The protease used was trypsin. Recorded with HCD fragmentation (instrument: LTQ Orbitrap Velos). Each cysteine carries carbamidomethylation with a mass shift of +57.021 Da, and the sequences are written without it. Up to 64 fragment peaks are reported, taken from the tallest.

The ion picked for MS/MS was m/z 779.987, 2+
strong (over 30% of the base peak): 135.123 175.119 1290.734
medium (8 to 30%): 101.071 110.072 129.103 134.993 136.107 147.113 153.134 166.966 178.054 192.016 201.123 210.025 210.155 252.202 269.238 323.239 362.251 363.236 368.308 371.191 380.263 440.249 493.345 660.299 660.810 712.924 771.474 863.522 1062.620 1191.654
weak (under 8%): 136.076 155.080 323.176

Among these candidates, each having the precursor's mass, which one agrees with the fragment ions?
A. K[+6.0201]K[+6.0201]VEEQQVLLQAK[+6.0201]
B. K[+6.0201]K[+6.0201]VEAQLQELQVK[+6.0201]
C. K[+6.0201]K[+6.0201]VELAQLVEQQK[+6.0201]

B

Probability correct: 0.99
Peaks accounted for: 101.07 Imm-Q; 135.12 y1-H2O; 136.11 y1-NH3; 153.13 y1; 252.20 y2; 269.24 b2; 362.25 y3-H2O; 363.24 y3-NH3; 368.31 b3; 371.19 int(LQE); 380.26 y3; 493.35 y4; 712.92 y12 2+; 771.47 precursor-NH3 2+; 863.52 y7; 1062.62 y9; 1191.65 y10; 1290.73 y11